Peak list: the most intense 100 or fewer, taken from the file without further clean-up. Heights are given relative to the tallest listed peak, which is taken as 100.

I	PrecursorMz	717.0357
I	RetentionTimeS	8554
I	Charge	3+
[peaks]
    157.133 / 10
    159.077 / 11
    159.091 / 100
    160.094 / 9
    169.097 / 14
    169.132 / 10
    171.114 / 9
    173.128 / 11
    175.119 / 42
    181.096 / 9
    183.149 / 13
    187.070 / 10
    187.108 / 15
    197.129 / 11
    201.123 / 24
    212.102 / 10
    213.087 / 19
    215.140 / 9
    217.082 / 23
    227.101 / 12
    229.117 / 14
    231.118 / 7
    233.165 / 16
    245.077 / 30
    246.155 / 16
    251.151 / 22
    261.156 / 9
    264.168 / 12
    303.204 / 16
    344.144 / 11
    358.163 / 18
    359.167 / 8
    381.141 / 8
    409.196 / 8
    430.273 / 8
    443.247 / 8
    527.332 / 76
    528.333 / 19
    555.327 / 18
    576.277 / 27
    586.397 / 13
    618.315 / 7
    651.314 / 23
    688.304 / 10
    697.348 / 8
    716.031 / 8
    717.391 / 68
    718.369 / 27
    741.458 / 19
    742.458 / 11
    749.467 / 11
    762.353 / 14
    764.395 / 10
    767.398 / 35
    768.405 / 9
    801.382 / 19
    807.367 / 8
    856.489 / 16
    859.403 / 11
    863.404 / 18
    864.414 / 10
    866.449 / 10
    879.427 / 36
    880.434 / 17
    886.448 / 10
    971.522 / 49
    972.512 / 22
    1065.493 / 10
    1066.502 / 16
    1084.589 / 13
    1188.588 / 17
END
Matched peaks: y1 (175.12), y2 (246.16), y4 (430.27), y5 (527.33), y5²⁺ (264.17), y7 (741.46), y8 (856.49), y9 (971.52), y10 (1084.59), b2 (251.15), b6 (651.31), b7 (764.40), b8 (879.43), b9 (1065.49), AD-CO internal (159.08), PA internal (169.10), AD internal (187.07), TL-H2O internal (197.13), DI-CO internal (201.12), TL internal (215.14), DT internal (217.08), DI internal (229.12), DID internal (344.14), imm(W) (159.09), imm(W) iso1 (160.09), y5 iso1 (528.33), y7 iso1 (742.46), b8 iso1 (880.43)
Peptide matches: {"LHADVDIDWLDDTLPALAR": "99%"}
Theoretical neutral mass: 2148.0851 Da; Intensity explained: 50%; Cleavages seen: 12 of 18; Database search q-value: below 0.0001; Precursor neutral mass: 2148.085 Da; Order taken from the database: L1-H2, A3-D6, T13-L14, A16-L17
Further peaks fit a co-eluting peptide: DELMVFINPEVTWASENR (3+, m/z 717.35): b2 (245.08), b3 (358.16), y5 (576.28), y6 (762.35), y7 (863.40)

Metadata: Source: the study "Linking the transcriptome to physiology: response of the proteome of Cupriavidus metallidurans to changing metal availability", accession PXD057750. The sample derives from Cupriavidus metallidurans CH34. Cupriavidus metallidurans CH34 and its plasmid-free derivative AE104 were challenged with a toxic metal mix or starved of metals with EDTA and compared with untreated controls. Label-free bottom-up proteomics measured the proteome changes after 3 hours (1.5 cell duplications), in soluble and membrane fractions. Enzyme used for proteolysis: trypsin. MS instrument: Orbitrap Exploris 480 | fragmentation: HCD.